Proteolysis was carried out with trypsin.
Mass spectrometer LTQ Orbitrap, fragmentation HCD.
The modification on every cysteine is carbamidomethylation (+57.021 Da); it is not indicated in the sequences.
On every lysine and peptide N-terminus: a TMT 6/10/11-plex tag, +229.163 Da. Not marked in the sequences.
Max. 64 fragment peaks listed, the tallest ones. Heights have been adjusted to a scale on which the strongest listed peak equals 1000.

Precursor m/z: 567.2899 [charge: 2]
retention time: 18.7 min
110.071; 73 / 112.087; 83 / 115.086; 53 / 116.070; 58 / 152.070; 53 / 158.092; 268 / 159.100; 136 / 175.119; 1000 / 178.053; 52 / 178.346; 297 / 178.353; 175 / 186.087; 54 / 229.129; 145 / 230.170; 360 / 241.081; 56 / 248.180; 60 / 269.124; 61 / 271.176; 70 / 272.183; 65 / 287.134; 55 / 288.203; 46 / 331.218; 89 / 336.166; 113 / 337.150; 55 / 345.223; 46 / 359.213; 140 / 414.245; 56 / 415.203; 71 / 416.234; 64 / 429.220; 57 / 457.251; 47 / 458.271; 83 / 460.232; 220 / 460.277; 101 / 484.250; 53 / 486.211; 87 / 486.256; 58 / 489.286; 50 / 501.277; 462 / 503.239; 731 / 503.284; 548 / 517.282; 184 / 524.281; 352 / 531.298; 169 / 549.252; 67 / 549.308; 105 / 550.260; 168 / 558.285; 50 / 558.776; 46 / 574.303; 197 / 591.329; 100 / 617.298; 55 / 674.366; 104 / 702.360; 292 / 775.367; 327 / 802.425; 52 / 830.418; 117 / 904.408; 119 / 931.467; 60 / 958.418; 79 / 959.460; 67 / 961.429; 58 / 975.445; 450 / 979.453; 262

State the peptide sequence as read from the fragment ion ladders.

The precursor is at m/z 567.2899, its charge is 2+, and its neutral mass is 1132.565 Da.

Beginning at water plus a proton (19.018), read the y ions from the C-terminus:
y1 175.119: +156.101 = R
y(n) 617.298: +442.179 = a stretch of undetermined residues
y(n) 775.367: +158.069 = a gap consistent with A + S, or G + T
Subtract the last y ion from the whole peptide (MH+): 358.21 = E with the terminal +229.16

The b series is read from the N-terminus and starts from a proton (1.007):
b1 359.213: +358.206 = E with the terminal +229.16
b2 416.234: +57.021 = G
b3 517.282: +101.048 = T
b4 574.303: +57.021 = G
b5 702.360: +128.057 = Q
b6 830.418: +128.058 = Q
b7 959.460: +129.042 = E
Remaining mass between the last b ion and MH+ - H2O: 156.10 = R

Match = EGTGQQER, mass (calc.) = 1132.568 Da.

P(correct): 99%
Marked peaks: y1 (175.12); y5 (617.30); y7 (775.37); b1 (359.21); b2 (416.23); b3 (517.28); b4 (574.30); b5 (702.36); b6 (830.42); b7 (959.46); y1-NH3 (158.09); y2-NH3 (287.13); a1 (331.22); a3 (489.29); a5 (674.37); a6 (802.43); a7 (931.47); precursor-H2O^2+ (558.29); precursor-NH3^2+ (558.78); immonium R-NH3 (112.09); tag ion (230.17)